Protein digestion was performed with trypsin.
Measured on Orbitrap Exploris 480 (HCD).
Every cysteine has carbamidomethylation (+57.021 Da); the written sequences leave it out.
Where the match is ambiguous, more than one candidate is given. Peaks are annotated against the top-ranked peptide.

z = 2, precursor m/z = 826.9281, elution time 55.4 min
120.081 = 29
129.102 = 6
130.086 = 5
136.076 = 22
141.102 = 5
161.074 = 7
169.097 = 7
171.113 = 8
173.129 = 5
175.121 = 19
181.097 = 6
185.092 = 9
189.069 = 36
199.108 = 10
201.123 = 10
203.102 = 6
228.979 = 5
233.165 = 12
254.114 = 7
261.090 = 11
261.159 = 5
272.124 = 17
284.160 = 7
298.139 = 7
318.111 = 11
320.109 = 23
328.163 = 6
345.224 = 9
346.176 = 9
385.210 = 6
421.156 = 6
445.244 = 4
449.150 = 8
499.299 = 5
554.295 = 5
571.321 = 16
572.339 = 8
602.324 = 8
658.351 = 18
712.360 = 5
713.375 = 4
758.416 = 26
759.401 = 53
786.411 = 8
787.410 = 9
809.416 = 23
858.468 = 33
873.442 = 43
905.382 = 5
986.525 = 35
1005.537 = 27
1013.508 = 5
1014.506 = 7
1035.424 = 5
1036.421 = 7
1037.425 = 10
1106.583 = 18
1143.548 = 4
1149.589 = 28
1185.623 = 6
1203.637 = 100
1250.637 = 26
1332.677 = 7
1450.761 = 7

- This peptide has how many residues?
  It has 15 residues.

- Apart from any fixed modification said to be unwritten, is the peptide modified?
  The answer is no.

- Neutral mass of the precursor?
  That works out to 1651.842 Da: (m/z − 1.00728) × 2.

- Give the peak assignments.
  y8: 873.442
y9: 986.525
y10: 1149.589
y11: 1250.637
y7: 758.416
immonium Y: 136.076
y1: 175.121
b3-H2O: 272.124
b2-H2O: 185.092
y13: 1450.761
b2: 203.102
b4-H2O: 385.210

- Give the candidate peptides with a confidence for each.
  {"TTSLTYIDGENGILR": "secure"}
Probably co-isolated: MGMEPTFVTSPEGIR/2 at m/z 826.40, with b2 189.069, b3 320.109, y3 345.224, b4 449.150, y5 571.321, y6 658.351, y7 759.401, y8 858.468, y9 1005.537, y10 1106.583, y11 1203.637, y12 1332.677